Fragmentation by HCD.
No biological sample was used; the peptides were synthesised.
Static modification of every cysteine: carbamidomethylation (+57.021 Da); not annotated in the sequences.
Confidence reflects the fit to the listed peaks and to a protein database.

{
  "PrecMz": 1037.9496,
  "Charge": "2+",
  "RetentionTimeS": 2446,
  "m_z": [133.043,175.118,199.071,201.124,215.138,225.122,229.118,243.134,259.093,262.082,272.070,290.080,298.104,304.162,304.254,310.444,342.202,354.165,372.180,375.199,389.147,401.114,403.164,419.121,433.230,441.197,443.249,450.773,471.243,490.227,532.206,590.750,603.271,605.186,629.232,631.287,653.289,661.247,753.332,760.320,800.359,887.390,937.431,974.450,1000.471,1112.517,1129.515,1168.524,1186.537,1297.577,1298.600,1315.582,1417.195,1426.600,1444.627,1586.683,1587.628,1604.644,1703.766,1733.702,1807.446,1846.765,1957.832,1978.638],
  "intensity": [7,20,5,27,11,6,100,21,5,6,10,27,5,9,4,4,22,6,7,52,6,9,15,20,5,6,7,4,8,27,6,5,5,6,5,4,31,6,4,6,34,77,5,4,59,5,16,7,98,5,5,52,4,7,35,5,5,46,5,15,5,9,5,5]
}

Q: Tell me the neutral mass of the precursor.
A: Computed: 2073.885 Da. Method: (m/z − 1.00728) × 2.

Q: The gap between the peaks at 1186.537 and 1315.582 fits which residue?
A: Gap of 129.045 observed, consistent with residue mass 129.043 for glutamate (E).

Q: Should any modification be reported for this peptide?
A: No.

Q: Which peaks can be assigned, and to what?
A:
m/z 133.043: imm. C(cam)
m/z 175.118: y1
m/z 201.124: a2
m/z 215.138: int(EL-CO)
m/z 225.122: int(EL-H2O)
m/z 229.118: b2
m/z 243.134: int(EL)
m/z 259.093: int(EE)
m/z 272.070: int(EC-H2O)
m/z 290.080: int(EC)
m/z 304.162: y2
m/z 342.202: b3
m/z 375.199: y3
m/z 401.114: int(ECE-H2O)
m/z 403.164: int(LEC)
m/z 419.121: int(ECE)
m/z 443.249: a4
m/z 471.243: b4
m/z 490.227: y4
m/z 532.206: int(ELEC)
m/z 653.289: y5
m/z 760.320: b6
m/z 800.359: y6
m/z 887.390: y7
m/z 1000.471: y8
m/z 1129.515: y9
m/z 1168.524: y10-H2O
m/z 1186.537: y10
m/z 1297.577: y11-H2O
m/z 1315.582: y11
m/z 1426.600: y12-H2O
m/z 1444.627: y12
m/z 1587.628: y13-NH3
m/z 1604.644: y13
m/z 1733.702: y14
m/z 1846.765: y15
m/z 1957.832: y16-H2O

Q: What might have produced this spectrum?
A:
1. VELECEEGELSFYDAER, 99%

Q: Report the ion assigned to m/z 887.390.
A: You are looking at y7 at m/z 887.390, which corresponds to the last 7 residues (SFYDAER), charge 1+.

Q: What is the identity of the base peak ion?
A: The peak at m/z 229.118 is assigned to b2, which represents the first 2 residues (VE), charge 1+.

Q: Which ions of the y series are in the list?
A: y1, y2, y3, y4, y5, y6, y7, y8, y9, y10, y11, y12, y13, y14 and y15.